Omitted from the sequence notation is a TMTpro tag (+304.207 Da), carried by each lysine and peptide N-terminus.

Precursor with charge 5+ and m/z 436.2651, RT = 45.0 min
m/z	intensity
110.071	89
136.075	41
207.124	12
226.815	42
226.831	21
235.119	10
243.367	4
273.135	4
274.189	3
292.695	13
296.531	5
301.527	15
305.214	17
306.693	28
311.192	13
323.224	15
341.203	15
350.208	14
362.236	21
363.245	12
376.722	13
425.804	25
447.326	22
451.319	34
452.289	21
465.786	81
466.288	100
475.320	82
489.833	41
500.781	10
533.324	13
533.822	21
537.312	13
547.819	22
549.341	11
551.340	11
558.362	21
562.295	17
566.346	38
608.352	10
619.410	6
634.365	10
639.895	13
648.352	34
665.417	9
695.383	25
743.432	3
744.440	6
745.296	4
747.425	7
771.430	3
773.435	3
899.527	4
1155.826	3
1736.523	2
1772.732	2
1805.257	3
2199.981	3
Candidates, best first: {"IKQHYPHVDK": "99%"}
Chemical formula: C82[13C]21H164N20[15N]6O24
Monoisotopic mass: 2176.2938 Da
Error: -2.2 ppm
Intensity explained: 29%
Bond coverage: 7 of 9
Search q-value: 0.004
Protein match: Uncharacterized protein (Bd0740, Q6MPV0)
Residues: 217-226
Taxon: Bdellovibrio bacteriovorus
Stretches of unproven order: I1-K2, P6-H7
Matched peaks:
- 451.319: y1
- 566.346: y2
- 665.417: y3
- 899.527: y5
- 425.804: b2^2
- 489.833: b3^2
- 558.362: b4^2
- 639.895: b5^2
- 110.071: imm. H
- 136.075: imm. Y
- 305.214: intact tag

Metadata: Species of origin: Bdellovibrio bacteriovorus HD100. Experimental condition: strain: HD100 and K-12 MG1655; material: cell pellet; genotype: wild type; medium: Ca/HEPES buffer. Digestion of the proteins employed trypsin. Recorded on Orbitrap Fusion Lumos.